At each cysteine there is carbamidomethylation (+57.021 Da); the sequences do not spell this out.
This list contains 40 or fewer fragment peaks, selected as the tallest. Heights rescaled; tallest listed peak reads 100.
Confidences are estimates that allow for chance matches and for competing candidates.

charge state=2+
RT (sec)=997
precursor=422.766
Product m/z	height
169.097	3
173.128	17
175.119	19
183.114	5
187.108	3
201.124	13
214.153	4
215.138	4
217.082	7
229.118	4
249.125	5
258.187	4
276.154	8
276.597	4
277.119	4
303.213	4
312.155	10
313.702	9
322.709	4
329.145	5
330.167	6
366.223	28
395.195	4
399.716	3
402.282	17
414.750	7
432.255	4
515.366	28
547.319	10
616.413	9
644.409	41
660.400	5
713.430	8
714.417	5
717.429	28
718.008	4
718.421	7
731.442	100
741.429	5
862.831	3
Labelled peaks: 173.128 a2; 175.119 y1; 183.114 b2-H2O; 201.124 b2; 217.082 int. SE; 258.187 y4++; 303.213 y2; 312.155 b3-H2O; 313.702 y5-H2O++; 322.709 y5++; 330.167 b3; 366.223 y6++; 402.282 y3; 515.366 y4; 644.409 y5; 713.430 y6-H2O; 714.417 y6-NH3; 731.442 y6
What it could be:
1. ISEIVKR [75%]
2. LSELVKR [25%]
Leucine and isoleucine cannot be told apart here.
Observed mass: 843.517 Da

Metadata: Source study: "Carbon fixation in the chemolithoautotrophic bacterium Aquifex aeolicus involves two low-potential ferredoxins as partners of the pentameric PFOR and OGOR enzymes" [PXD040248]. The sample was prepared from Aquifex aeolicus. Conditions of this sample: strain: VF5; material: cells; medium: SME mineral medium with H2/CO2 and thiosulfate; time: late exponential phase; extract: soluble fraction. Enzyme: trypsin. Fragmentation was carried out by HCD, with Q Exactive as the instrument.